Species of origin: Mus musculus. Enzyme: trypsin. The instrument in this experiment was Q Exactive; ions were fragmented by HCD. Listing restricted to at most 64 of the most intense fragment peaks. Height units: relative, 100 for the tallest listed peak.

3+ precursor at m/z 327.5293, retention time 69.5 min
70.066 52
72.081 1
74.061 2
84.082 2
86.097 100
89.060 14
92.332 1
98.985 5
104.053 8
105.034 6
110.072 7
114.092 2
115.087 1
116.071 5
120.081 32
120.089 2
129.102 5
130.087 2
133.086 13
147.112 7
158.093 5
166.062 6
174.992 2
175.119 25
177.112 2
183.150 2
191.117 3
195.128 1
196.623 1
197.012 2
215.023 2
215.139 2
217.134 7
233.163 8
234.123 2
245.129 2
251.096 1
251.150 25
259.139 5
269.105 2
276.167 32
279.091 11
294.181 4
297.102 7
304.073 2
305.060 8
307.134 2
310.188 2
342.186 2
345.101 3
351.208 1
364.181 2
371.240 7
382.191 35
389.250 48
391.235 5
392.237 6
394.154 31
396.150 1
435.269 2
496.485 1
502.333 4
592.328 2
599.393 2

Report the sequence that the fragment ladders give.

The uncharged mass of the precursor at m/z 327.5293 (3+) is 979.566 Da.

y ladder from the C-terminus, baseline water + proton = 19.018:
y1 175.119: +156.101 = R
y2 276.167: +101.048 = T
y3 389.250: +113.083 = L/I
y4 502.333: +113.083 = L/I
y5 599.393: +97.060 = P
Whole peptide (MH+) minus the last y ion: 381.18 = a gap (residues unknown)

From the N-terminus, the b series, with one proton (1.007) as its origin:
b2 251.150: +250.143 = a gap (could be H + L/I, in either order)
b3 382.191: +131.041 = M
b5 592.328: +210.137 = a gap (could be L/I + P, in either order)
Step from the last b ion to MH+ less water: 370.23 = a gap (residues unknown)

Result: [gap 250.143]MPLLTR, incomplete where a mass is shown. L is written for L/I.

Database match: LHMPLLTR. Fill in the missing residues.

LH accounts for the 250.143 gap (calc. 250.143).
Its calculated mass is 979.564 Da, and the precursor gives 979.566.

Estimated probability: 99%
Fragment assignments:
70.066	imm(P)
74.061	imm(T)
86.097	imm(L/I)
104.053	imm(M)
110.072	imm(H)
158.093	y1-NH3+
175.119	y1+
195.128	y3++
215.139	LT internal
251.150	b2+
259.139	y2-NH3+
269.105	HM internal
276.167	y2+
342.186	MPL internal
364.181	b3-H2O+
371.240	y3-H2O+
382.191	b3+
389.250	y3+
502.333	y4+
592.328	b5+
599.393	y5+